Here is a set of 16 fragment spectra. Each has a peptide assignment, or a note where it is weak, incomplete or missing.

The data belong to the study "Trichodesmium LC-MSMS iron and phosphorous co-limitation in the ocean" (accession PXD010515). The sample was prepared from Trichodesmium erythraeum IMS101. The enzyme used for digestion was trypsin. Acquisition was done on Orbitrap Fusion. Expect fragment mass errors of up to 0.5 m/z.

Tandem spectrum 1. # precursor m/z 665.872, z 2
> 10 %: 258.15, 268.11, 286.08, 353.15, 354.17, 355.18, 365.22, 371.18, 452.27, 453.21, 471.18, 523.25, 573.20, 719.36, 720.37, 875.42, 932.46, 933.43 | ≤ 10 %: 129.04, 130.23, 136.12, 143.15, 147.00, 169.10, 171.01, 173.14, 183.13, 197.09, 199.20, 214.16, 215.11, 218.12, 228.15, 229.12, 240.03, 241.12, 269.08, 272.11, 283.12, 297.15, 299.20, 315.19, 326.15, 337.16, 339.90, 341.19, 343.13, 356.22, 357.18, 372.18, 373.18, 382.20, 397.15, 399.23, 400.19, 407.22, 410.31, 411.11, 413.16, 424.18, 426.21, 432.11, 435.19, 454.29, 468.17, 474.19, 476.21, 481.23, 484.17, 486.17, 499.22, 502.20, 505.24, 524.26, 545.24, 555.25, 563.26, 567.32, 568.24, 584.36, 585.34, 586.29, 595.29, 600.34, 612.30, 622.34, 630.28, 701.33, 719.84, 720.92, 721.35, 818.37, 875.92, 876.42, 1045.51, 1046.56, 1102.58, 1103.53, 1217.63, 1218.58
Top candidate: LN[Deamidated]GLGGVPVASFAK, near certain, 99%
What each peak is:
y_1 147.00
y_2 218.12
y_3 365.22
y_4 452.27
y_5 523.25
y_6 622.34
y_7 719.36
y_8 818.37
y_9 875.42
y_10 932.46
y_11 1045.51
y_12 1102.58
y_13 1217.63
b_2 229.12
b_3 286.08
b_4 399.23
b_7 612.30
y_1-H2O 129.04
y_4-NH3 435.19
y_5-H2O 505.24
y_7-H2O 701.33
b_3-H2O 268.11
b_4-NH3 382.20
b_7-NH3 595.29
a_3 258.15
a_4 371.18
a_7 584.36
y_5 13C 524.26
y_10 13C 933.43
y_11 13C 1046.56
y_12 13C 1103.53
y_13 13C 1218.58

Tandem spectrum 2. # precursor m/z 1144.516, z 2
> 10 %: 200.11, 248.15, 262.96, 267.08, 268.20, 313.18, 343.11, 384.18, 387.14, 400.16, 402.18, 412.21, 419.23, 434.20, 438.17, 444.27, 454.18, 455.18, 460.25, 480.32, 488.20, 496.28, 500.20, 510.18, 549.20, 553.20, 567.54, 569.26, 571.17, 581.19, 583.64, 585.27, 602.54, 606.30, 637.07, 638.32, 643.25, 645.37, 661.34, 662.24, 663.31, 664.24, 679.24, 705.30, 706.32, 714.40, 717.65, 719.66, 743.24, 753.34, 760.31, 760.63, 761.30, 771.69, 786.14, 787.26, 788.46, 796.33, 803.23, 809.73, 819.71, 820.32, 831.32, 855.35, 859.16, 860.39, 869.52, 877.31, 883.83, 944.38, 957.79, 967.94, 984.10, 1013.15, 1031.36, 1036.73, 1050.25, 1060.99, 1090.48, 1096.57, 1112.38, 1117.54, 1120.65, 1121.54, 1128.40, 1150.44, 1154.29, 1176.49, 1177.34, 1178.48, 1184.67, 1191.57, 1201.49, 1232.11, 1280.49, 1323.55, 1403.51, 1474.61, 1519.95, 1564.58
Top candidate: AM[Oxidation]FNDGVLTFPAMNVN[Deamidated]DADTK, toss-up, 45%; else AM[Oxidation]FNDGVLTFPAMN[Deamidated]VNDADTK, long shot, 10%
Too few site-determining ions to place the modification firmly.
What each peak is (first sequence):
y_2 248.15
y_4 434.20
y_5 549.20
y_6 664.24
y_8 877.31
y_11 1176.49
y_12 1323.55
y_12++ 662.24
b_4 480.32
b_10 1112.38
b_12 1280.49
y_11 13C 1177.34

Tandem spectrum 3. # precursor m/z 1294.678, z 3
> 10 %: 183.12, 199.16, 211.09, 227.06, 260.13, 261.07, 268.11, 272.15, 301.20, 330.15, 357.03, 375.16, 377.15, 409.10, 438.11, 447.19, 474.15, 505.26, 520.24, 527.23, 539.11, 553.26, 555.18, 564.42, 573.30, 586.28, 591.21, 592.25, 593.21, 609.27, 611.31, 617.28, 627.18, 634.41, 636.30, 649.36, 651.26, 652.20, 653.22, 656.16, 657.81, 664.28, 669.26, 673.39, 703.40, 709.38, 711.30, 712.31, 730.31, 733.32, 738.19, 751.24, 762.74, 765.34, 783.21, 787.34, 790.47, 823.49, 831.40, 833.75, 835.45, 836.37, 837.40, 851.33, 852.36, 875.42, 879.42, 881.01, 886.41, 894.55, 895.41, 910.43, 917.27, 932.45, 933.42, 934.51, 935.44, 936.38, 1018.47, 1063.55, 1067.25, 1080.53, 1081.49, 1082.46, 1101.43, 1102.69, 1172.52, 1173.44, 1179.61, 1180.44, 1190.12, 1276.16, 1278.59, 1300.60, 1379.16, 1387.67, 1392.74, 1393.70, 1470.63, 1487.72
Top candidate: NTNNELILDSSLPIPIGINNNELVNVFPYSGGSLPR as its M+1 isotope, very likely, 85%
What each peak is:
y_2 272.15
y_6 586.28
y_7 673.39
y_8 836.37
y_9 933.42
y_10 1080.53
y_11 1179.61
y_13 1392.74
b_3 330.15
b_20++ 1067.25
y_14-H2O 1487.72
b_5-H2O 555.18
b_6-NH3 669.26
b_8-NH3 895.41
y_9 13C 934.51
y_10 13C 1081.49

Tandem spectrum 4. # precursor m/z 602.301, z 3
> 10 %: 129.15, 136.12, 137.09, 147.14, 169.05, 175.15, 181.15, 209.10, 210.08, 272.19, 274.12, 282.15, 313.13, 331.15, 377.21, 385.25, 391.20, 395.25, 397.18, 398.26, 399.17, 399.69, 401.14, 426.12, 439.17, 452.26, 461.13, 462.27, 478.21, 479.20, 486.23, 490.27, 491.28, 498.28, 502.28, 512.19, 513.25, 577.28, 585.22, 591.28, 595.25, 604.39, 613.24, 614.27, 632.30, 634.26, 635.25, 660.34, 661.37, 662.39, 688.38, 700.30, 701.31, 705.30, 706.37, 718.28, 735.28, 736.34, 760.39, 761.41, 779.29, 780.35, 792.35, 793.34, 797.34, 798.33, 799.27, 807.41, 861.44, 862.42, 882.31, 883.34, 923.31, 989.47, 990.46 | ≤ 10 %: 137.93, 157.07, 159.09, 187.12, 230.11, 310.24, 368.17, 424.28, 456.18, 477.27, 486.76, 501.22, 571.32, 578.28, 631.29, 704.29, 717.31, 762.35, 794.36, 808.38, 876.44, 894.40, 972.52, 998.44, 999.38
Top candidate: HAPAILGFSNPSTN[Deamidated]SYK, near certain, 98%
What each peak is:
y_1 147.14
y_2 310.24
y_3 397.18
y_4 512.19
y_5 613.24
y_6 700.30
y_7 797.34
y_8++ 456.18
y_9 998.44
b_2 209.10
b_4 377.21
b_5 490.27
b_7 660.34
b_8 807.41
b_14++ 705.30
y_5-H2O 595.25
y_7-H2O 779.29
y_7-NH3 780.35
b_9 or y_8-NH3 894.40
imm(Y) 136.12
b_5 13C 491.28
y_5 13C 614.27
y_6 13C 701.31
y_7 13C 798.33

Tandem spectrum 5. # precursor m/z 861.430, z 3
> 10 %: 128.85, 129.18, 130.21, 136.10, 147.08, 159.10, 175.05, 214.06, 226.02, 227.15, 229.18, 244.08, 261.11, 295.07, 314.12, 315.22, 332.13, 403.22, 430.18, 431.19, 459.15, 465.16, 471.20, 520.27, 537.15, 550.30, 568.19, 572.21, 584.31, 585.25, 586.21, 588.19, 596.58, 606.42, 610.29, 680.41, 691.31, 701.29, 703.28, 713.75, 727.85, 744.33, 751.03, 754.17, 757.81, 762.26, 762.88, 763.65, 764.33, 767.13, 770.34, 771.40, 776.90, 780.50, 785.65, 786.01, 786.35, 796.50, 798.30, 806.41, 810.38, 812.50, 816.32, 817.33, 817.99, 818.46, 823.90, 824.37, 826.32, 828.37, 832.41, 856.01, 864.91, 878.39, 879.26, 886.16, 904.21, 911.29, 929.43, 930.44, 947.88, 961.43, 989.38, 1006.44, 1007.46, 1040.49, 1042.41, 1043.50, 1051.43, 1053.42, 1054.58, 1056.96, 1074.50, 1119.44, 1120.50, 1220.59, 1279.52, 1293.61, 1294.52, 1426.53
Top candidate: LN[Deamidated]GGKDDDLLSGGASQDKFIFAANK, near certain, 98%
What each peak is:
y_1 147.08
y_2 261.11
y_3 332.13
y_4 403.22
y_5 550.30
y_7 810.38
y_9 1053.42
y_14++ 727.85
y_20++ 1056.96
y_23+++ 785.65
y_24+++ 823.90
b_2 229.18
b_5 471.20
b_6 586.21
b_8 816.32
b_9 929.43
b_9++ 465.16
b_10 1042.41
y_3-H2O 314.12
b_6-H2O 568.19
b_8-H2O 798.30
y_3-NH3 or a_4 315.22
b_7 or b_15++ 701.29
b_8 13C 817.33
b_9 13C 930.44

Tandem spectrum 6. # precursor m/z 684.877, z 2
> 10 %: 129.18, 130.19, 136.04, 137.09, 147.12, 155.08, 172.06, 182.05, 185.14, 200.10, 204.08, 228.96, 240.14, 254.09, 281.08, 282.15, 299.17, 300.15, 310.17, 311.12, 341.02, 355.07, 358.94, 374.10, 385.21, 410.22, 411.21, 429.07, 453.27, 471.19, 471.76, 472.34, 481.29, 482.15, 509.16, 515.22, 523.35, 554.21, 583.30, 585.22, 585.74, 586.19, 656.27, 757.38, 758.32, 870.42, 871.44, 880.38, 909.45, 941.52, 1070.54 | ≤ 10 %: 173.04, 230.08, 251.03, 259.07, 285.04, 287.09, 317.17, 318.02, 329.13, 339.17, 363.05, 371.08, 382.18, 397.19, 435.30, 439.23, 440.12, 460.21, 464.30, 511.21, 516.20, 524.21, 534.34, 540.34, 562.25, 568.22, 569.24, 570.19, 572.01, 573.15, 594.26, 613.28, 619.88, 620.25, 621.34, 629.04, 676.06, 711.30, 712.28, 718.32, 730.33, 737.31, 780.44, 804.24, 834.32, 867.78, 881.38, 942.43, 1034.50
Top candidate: QAVEALTANPGIGK, near certain, 99%
What each peak is:
y_1 147.12
y_2 204.08
y_3 317.17
y_4 374.10
y_6 585.22
y_7 656.27
y_8 757.38
y_9 870.42
y_10 941.52
y_11 1070.54
b_2 200.10
b_3 299.17
y_5-H2O 453.27
y_6-NH3 568.22
b_2-H2O 182.05
b_3-H2O 281.08
b_3-NH3 282.15
b_4-H2O 410.22
b_4-NH3 411.21
b_5-H2O 481.29
b_5-NH3 482.15
b_6-H2O 594.26
b_9-H2O 880.38
b_11-H2O 1034.50
a_2 172.06
y_5 or y_10++ 471.19
prec-H2O++ 676.06
y_8 13C 758.32
y_9 13C 871.44
y_10 13C 942.43

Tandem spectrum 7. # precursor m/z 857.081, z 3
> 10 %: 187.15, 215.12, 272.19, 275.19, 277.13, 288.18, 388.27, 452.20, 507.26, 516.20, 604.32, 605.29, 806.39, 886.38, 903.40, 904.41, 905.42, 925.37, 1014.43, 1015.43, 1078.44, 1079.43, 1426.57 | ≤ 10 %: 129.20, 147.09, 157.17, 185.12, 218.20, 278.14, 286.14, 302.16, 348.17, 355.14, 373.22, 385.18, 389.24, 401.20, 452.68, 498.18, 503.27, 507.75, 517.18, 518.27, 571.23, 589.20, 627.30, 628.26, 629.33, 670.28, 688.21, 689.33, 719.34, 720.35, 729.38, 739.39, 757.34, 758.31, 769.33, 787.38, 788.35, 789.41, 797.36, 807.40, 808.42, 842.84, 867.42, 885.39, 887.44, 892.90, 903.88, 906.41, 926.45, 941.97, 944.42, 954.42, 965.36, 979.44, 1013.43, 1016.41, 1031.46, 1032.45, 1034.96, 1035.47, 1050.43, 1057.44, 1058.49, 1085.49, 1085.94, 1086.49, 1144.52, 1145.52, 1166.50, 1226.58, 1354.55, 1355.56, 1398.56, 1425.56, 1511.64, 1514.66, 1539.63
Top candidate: VDGETGEVVGIFEAIQPSDTDLGAK, carrying a sodium ion in place of a proton (+21.982 Da) at an undetermined site, very likely, 90%
What each peak is:
y_1 147.09
y_2 218.20
y_3 275.19
y_4 388.27
y_5 503.27
y_6 604.32
y_7 719.34
y_8 806.39
y_9 903.40
y_9++ 452.20
y_10 1031.46
y_10++ 516.20
y_11 1144.52
y_14++ 757.34
y_16++ 842.84
y_21++ 1085.49
b_2 215.12
b_3 272.19
b_4 401.20
b_7 688.21
b_8 787.38
b_9 886.38
b_13 1354.55
b_14 1425.56
y_8-NH3 789.41
y_10-NH3 1014.43
b_7-H2O 670.28
b_8-H2O 769.33
b_10-H2O 925.37
a_2 187.15
a_4 373.22
y_4 13C 389.24
y_8 13C 807.40
b_9 13C 887.44
b_10-H2O 13C 926.45
y_10-NH3 13C 1015.43
b_13 13C 1355.56

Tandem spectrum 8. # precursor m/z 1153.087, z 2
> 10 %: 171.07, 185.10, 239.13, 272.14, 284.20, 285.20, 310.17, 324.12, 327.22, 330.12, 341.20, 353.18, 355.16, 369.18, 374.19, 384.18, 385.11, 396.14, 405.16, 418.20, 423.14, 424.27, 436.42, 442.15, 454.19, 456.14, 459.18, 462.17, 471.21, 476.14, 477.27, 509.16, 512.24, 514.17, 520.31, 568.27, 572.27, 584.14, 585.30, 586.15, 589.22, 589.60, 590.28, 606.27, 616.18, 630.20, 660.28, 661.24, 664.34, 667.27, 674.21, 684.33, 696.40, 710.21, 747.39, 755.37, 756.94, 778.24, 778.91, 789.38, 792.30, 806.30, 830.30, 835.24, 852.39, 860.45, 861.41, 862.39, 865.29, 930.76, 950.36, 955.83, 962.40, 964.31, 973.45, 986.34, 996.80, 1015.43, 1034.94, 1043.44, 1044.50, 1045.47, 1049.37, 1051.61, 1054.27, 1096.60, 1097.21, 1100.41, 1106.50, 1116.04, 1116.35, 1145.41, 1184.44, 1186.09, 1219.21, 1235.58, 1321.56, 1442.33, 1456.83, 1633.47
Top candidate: LGILASGN[Deamidated]GSNFEAIAEAISNQK, likely, 75%; else LGILASGNGSN[Deamidated]FEAIAEAISNQK, long shot, 10%
What each peak is (first sequence):
y_4 476.14
y_5 589.22
y_6 660.28
y_7 789.38
y_8 860.45
y_9 973.45
y_10 1044.50
y_22++ 1096.60
b_2 171.07
b_3 284.20
y_4-NH3 459.18
y_5-NH3 572.27
a_4 369.18
y_4 13C 477.27
y_8 13C 861.41

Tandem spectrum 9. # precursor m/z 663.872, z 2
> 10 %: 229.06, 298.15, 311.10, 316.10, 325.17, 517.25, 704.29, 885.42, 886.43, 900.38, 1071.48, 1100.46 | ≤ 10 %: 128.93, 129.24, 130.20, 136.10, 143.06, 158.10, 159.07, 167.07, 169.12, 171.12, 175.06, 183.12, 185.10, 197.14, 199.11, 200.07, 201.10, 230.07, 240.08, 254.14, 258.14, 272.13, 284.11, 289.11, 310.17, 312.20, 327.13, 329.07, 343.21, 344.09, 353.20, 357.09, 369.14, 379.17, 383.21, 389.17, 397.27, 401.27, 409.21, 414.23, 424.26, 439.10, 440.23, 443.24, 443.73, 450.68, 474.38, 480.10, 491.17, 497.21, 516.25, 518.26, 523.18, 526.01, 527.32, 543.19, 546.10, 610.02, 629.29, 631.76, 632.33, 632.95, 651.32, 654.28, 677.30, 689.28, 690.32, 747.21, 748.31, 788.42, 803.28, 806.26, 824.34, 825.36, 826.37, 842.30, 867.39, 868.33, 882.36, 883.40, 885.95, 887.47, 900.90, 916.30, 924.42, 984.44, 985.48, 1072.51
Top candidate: AAISVPVGN[Deamidated]ATLGR, very likely, 95%
What each peak is:
y_1 175.06
y_5 517.25
y_6 632.33
y_7 689.28
y_8 788.42
y_9 885.42
y_10 984.44
y_11 1071.48
b_2 143.06
b_4 343.21
y_3-H2O 327.13
y_9-H2O 867.39
b_4-H2O 325.17
b_5-H2O 424.26
b_8-H2O 677.30
a_5 414.23
y_7 13C 690.32
y_10 13C 985.48
y_11 13C 1072.51

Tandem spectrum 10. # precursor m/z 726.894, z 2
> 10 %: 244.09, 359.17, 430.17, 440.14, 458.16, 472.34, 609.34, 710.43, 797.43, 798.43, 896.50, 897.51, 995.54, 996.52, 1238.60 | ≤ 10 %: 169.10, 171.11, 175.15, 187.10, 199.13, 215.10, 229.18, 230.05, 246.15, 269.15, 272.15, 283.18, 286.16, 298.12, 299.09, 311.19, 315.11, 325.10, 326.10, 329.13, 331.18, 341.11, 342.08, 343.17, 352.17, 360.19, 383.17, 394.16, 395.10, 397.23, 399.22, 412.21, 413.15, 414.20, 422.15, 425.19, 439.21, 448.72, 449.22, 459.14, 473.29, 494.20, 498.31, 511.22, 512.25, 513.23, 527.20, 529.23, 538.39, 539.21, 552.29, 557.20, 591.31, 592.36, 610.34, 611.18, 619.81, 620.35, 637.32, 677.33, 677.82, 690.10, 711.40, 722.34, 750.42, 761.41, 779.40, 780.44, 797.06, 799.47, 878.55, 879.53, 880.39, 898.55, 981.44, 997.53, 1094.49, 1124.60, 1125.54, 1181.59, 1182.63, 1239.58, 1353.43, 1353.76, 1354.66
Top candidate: VDGGEVVSTHIIAR, near certain, 99%
What each peak is:
y_1 175.15
y_2 246.15
y_3 359.17
y_4 472.34
y_5 609.34
y_6 710.43
y_7 797.43
y_7++ 399.22
y_8 896.50
y_8++ 448.72
y_9 995.54
y_9++ 498.31
y_10 1124.60
y_11 1181.59
y_12 1238.60
y_12++ 619.81
y_13 1353.76
y_13++ 677.33
b_2 215.10
b_3 272.15
b_4 329.13
b_5 458.16
b_6 557.20
b_10 981.44
b_11 1094.49
y_2-NH3 229.18
y_3-H2O 341.11
y_7-H2O 779.40
y_8-H2O 878.55
y_8-NH3 879.53
b_4-H2O 311.19
b_5-H2O 440.14
b_6-H2O 539.21
a_2 187.10
a_3 244.09
a_5 430.17
a_6 529.23
y_3 13C 360.19
b_5 13C 459.14
y_4 13C 473.29
y_5 13C 610.34
y_6 13C 711.40
y_7 13C 798.43
y_8-NH3 13C 880.39
y_8 13C 897.51
y_9 13C 996.52
y_10 13C 1125.54
y_11 13C 1182.63
y_12 13C 1239.58
y_13 13C 1354.66

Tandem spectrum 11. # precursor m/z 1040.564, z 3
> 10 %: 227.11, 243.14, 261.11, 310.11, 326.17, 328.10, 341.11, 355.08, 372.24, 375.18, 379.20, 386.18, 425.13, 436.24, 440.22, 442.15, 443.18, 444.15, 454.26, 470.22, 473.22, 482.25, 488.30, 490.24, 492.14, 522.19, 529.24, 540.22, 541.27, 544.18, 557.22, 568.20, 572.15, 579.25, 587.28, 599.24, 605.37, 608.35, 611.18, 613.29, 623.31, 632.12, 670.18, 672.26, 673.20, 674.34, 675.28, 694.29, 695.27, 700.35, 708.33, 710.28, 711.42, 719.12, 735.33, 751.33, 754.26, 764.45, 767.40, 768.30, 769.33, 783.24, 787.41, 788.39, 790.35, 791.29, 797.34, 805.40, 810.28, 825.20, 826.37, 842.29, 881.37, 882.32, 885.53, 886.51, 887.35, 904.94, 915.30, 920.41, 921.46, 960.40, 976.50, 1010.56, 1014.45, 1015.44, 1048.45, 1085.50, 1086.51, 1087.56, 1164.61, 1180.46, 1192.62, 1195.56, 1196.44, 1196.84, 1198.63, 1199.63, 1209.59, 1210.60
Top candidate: INKNPNSSIQLPETDGVLIAQVISNSPAAK as its M+1 isotope, near certain, 98%
What each peak is:
y_4 386.18
y_5 473.22
y_6 587.28
y_7 674.34
y_8 787.41
y_9 886.51
y_10 1014.45
y_11 1085.50
y_12 1198.63
b_4 470.22
b_6++ 341.11
b_7 768.30
b_11 1209.59
b_11++ 605.37
b_15++ 826.37
b_17++ 904.94
b_7-NH3 751.33
b_11-NH3 1192.62
y_9 13C 887.35
y_10 13C 1015.44
y_11 13C 1086.51
y_12 13C 1199.63
b_11 13C 1210.60

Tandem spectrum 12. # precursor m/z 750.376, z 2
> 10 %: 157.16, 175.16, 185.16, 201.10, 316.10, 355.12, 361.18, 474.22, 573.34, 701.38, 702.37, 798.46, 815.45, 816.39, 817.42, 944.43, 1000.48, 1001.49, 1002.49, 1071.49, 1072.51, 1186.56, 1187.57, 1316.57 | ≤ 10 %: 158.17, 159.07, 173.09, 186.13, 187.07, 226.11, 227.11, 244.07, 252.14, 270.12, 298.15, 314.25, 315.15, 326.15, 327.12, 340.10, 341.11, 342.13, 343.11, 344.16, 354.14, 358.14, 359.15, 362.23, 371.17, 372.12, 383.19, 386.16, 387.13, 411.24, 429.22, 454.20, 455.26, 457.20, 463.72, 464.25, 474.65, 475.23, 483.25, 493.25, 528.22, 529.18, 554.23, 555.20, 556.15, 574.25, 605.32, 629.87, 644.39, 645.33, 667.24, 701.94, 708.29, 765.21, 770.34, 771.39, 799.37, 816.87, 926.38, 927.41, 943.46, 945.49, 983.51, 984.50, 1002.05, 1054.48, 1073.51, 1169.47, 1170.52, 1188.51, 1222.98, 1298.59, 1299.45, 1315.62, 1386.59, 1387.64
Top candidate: IAEN[Deamidated]AGQNGAVIGER, toss-up, 60%; else IAENAGQN[Deamidated]GAVIGER, long shot, 35%
Too few site-determining ions to place the modification firmly.
What each peak is (first sequence):
y_1 175.16
y_3 361.18
y_4 474.22
y_5 573.34
y_6 644.39
y_7 701.38
y_8 815.45
y_9 943.46
y_10 1000.48
y_11 1071.49
y_12 1186.56
y_13 1315.62
y_14 1386.59
b_2 185.16
b_3 314.25
b_4 429.22
b_8 799.37
b_10 927.41
y_3-NH3 344.16
y_4-NH3 457.20
y_8-NH3 798.46
y_10-NH3 983.51
y_11-NH3 1054.48
y_13-NH3 1298.59
b_4-H2O 411.24
b_5-NH3 483.25
b_7-H2O 667.24
a_2 157.16
y_3 13C 362.23
y_5 13C 574.25
y_6 13C 645.33
y_13-NH3 13C 1299.45
y_14 13C 1387.64

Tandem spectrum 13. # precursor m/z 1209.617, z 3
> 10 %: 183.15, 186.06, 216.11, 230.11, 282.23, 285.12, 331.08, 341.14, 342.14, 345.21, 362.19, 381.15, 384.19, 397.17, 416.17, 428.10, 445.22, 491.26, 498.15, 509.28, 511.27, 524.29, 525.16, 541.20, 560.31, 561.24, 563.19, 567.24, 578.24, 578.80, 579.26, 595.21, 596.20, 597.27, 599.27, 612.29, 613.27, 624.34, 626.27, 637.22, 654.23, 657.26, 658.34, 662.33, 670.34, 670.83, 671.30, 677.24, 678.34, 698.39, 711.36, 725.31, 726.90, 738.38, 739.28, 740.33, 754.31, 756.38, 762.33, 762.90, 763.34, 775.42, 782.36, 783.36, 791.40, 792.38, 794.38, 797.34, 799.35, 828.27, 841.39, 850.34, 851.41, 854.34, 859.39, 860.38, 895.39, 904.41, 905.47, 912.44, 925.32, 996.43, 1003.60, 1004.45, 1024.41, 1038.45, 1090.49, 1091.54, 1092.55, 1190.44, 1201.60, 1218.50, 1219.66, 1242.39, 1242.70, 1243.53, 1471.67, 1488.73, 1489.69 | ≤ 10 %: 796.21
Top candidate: VGQVDNWLTNDPLAIEAITSGNVQSVINVSENTK as its M+1 isotope, near certain, 98%
What each peak is:
y_3 362.19
y_4 491.26
y_5 578.24
y_6 677.24
y_7 791.40
y_8 904.41
y_9 1003.60
y_10 1090.49
y_11 1218.50
y_14 1488.73
b_3 285.12
b_4 384.19
b_6 613.27
b_7 799.35
b_8 912.44
b_14++ 762.33
y_2-H2O 230.11
y_5-NH3 561.24
y_11-NH3 1201.60
y_14-NH3 1471.67
b_6-H2O 595.21
b_6-NH3 596.20
b_7-NH3 782.36
b_9-NH3 996.43
b_8-NH3 or y_17++ 895.39
b_7-NH3 13C 783.36
y_7 13C 792.38
y_8 13C 905.47
y_10 13C 1091.54
y_11 13C 1219.66
y_14 13C 1489.69

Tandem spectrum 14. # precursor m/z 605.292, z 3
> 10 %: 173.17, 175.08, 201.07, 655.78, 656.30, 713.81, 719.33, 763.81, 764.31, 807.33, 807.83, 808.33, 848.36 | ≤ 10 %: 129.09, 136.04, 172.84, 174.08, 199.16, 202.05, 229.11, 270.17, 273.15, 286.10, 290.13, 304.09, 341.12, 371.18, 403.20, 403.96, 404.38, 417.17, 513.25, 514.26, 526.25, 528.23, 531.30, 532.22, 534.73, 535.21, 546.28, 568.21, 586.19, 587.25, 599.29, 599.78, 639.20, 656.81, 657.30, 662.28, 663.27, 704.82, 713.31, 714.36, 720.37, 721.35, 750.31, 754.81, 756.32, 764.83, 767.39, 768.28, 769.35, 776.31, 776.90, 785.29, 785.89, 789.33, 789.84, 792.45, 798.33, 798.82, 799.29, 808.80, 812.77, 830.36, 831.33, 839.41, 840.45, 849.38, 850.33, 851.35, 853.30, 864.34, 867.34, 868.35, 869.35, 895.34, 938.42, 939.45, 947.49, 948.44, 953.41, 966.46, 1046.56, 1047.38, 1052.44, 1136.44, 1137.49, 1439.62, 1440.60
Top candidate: SLSTDLEVVEGMQIDR and a sodium ion in place of a proton (+21.982 Da), position not fixed by the fragments, very likely, 90%
What each peak is:
y_1 175.08
y_2 290.13
y_3 403.20
y_4 531.30
y_5 662.28
y_6 719.33
y_7 848.36
y_8 947.49
y_9 1046.56
y_11++ 655.78
y_12++ 713.81
y_13++ 764.31
y_14++ 807.83
b_2 201.07
b_7 768.28
b_8 867.34
b_9 966.46
y_4-H2O 513.25
y_4-NH3 514.26
y_7-H2O 830.36
b_3-H2O 270.17
b_4-H2O 371.18
b_7-H2O 750.31
a_2 173.17
y_4 13C 532.22
y_6 13C 720.37
b_7 13C 769.35
b_8 13C 868.35
y_9 13C 1047.38

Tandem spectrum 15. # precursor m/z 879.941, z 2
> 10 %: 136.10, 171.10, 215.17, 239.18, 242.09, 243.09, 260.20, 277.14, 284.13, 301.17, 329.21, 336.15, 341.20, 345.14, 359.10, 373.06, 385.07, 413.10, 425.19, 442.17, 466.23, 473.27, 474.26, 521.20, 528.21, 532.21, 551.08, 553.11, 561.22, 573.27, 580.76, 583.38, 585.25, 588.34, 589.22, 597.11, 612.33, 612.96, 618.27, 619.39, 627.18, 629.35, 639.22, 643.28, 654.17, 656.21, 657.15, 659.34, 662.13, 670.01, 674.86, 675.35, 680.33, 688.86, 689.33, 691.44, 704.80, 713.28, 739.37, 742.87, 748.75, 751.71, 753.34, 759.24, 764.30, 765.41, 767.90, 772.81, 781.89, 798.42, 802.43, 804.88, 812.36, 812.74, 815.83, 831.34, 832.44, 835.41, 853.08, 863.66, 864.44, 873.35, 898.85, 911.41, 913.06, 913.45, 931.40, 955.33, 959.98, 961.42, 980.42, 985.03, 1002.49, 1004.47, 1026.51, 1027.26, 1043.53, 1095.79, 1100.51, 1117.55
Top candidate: GIIENDDAEITN[Deamidated]NVIK, toss-up, 55%; else GIIENDDAEITNN[Deamidated]VIK, toss-up, 40%
Too few site-determining ions to place the modification firmly.
What each peak is (first sequence):
y_2 260.20
y_3 359.10
y_4 473.27
y_5 588.34
y_6 689.33
y_7 802.43
y_8 931.40
y_8++ 466.23
y_9 1002.49
y_10 1117.55
b_2 171.10
b_3 284.13
b_4 413.10
y_3-H2O 341.20
y_8-H2O 913.45
y_10-NH3 1100.51
b_7-H2O 739.37
y_4 13C 474.26
y_5 13C 589.22

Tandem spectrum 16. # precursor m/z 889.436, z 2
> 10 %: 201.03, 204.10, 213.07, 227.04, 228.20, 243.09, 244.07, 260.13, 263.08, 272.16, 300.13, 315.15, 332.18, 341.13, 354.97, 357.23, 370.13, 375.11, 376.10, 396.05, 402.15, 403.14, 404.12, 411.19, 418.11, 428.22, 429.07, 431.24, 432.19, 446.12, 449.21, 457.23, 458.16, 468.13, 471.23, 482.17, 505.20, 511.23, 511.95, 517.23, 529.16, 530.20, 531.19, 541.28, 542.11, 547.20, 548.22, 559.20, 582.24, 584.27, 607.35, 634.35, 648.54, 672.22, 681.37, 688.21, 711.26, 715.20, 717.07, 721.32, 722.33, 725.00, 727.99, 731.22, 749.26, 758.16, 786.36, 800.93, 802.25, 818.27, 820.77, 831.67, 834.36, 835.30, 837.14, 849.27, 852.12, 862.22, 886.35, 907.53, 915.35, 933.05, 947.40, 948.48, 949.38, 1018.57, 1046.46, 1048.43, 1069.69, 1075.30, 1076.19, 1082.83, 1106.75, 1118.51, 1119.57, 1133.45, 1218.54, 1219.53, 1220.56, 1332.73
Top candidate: MQDAITAVINSSDVQ[Deamidated]GK, toss-up, 55%
What each peak is:
y_2 204.10
y_4 432.19
y_5 547.20
y_6 634.35
y_7 721.32
y_8 835.30
y_9 948.48
y_11 1118.51
y_12 1219.53
y_13 1332.73
b_2 260.13
b_3 375.11
b_4 446.12
b_5 559.20
b_7 731.22
y_3-H2O 315.15
y_5-NH3 530.20
y_8-NH3 818.27
b_2-NH3 243.09
b_5-H2O 541.28
a_5 531.19
a_4 or y_8++ 418.11
b_3 13C 376.10
y_5 13C 548.22
y_9 13C 949.38
y_12 13C 1220.56